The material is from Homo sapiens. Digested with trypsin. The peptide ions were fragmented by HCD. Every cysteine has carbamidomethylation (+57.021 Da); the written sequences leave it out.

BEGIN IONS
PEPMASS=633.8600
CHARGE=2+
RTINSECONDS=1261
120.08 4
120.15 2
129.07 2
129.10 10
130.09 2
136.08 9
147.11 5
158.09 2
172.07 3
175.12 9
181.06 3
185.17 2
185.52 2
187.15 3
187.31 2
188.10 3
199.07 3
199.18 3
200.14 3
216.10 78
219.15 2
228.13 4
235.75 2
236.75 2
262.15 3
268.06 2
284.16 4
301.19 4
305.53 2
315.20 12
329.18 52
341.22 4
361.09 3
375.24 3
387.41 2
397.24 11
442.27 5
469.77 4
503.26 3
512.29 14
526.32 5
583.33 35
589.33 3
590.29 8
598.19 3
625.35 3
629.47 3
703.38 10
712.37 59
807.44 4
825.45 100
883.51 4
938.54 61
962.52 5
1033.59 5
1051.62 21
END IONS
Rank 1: TNLLLQ[Deamidated]AHLSR, 0.99
Chemical formula: C55H95N17O17; Theoretical neutral mass: 1265.7092 Da; Mass error: -2.9 ppm; Explained intensity: 78%; Bonds covered: 9 of 10; Protein: U5 small nuclear ribonucleoprotein 200 kDa helicase (SNRNP200, O75643); Protein positions: 1891-1901; Measured neutral mass: 1265.705 Da; Residues the ladder does not order: T1-N2
What each peak is:
  158.09 y1-NH3
  175.12 y1
  188.10 a2
  199.07 b2-NH3
  200.14 internal NL-CO
  216.10 b2
  228.13 internal NL
  262.15 y2
  301.19 a3
  329.18 b3
  341.22 internal NLL
  375.24 y3
  442.27 b4
  469.77 y8++
  512.29 y4
  526.32 y9++
  583.33 y5
  625.35 precursor-NH3++
  712.37 y6
  807.44 y7-H2O
  825.45 y7
  938.54 y8
  1051.62 y9